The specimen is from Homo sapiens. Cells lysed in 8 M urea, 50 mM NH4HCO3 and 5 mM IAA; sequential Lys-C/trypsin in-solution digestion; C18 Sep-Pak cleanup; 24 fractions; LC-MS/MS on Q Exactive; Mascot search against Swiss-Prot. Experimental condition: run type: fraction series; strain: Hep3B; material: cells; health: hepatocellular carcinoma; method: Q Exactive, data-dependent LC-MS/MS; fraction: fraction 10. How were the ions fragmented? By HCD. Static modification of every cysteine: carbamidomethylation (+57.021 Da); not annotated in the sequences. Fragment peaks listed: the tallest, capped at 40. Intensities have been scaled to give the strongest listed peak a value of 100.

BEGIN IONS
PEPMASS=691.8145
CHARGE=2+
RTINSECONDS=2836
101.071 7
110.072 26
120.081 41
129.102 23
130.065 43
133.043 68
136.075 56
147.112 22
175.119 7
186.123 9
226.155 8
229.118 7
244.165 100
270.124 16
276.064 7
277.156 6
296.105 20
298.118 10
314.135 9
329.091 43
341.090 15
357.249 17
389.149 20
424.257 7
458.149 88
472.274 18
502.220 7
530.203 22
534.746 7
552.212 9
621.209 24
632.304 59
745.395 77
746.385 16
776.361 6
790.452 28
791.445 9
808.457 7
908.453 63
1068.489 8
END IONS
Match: QWCYLCDLPK [99%]
Chemical formula: C62H91N15O17S2
Monoisotopic mass: 1381.6159 Da
Error: -1.0 ppm
Explained intensity: 68%
Source protein: Interferon regulatory factor 2-binding protein 1 (IRF2BP1, Q8IU81)
Measured neutral mass: 1381.614 Da
Explained peaks: {"y_1+": 147.112, "y_2+": 244.165, "y_3+": 357.249, "y_4+": 472.274, "y_5+": 632.304, "y_6+": 745.395, "y_7+": 908.453, "y_8+": 1068.489, "y_8++": 534.746, "y_1-H2O+": 129.102, "y_2-H2O+": 226.155, "b_2-NH3+": 298.118, "b_3-NH3+": 458.149, "b_4-NH3+": 621.209, "a_1+": 101.071, "internal DL": 229.118, "internal CD": 276.064, "internal YL": 277.156, "internal LCD": 389.149, "internal YLCD": 552.212, "imm(C(cam))": 133.043, "imm(Y)": 136.075}